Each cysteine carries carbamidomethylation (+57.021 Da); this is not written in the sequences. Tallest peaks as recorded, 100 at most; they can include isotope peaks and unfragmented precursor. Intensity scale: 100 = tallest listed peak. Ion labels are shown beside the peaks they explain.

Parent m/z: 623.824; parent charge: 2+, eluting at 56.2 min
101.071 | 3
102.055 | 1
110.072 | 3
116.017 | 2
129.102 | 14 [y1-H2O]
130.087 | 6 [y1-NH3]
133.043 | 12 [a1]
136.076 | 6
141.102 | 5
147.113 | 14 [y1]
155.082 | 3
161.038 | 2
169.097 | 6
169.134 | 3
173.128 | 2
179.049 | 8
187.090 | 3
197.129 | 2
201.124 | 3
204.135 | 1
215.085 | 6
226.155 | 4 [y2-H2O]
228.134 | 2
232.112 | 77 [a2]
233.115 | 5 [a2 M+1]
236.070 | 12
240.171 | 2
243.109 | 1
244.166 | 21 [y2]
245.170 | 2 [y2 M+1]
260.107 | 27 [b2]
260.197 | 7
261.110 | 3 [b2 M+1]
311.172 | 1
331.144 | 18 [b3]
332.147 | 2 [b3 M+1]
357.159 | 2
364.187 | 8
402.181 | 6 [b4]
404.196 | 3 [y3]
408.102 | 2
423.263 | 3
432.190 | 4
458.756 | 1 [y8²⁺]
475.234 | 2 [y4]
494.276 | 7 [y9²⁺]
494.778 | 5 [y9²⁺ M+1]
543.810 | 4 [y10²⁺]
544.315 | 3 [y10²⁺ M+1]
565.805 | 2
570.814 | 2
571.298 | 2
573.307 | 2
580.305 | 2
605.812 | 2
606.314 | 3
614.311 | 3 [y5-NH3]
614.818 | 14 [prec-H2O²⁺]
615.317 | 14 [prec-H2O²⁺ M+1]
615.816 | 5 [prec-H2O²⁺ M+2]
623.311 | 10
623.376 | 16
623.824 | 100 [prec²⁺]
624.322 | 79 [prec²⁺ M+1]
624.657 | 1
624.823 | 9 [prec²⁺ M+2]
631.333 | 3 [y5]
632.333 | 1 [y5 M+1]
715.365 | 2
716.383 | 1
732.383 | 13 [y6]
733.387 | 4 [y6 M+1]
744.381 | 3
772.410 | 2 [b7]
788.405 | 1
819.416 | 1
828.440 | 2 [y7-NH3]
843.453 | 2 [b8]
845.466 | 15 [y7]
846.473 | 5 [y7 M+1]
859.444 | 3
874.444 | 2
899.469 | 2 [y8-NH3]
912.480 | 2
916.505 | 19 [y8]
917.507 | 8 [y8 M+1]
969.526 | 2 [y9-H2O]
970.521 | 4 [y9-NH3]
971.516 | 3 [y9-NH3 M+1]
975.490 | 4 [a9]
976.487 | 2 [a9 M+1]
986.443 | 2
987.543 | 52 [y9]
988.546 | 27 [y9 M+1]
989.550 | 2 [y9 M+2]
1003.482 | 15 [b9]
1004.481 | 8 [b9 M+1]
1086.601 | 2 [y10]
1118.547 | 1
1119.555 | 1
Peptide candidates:
#1 CVAALTRACPK, 99%
Modified residues: only the fixed ones | Elemental formula: C51H91N17O15S2 | Monoisotopic mass: 1245.6322 Da | Share of listed intensity explained: 80% | Bond coverage: 10 of 10 | Protein match: Cullin-associated NEDD8-dissociated protein 1 (CAND1, Q86VP6) | Species: Homo sapiens | Neutral mass: 1245.633 Da

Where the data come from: Biological source: Homo sapiens. Conditions of this sample: method: Q Exactive, LC-MS/MS. The proteins underwent trypsin digestion. The technique used to fragment the peptides was HCD.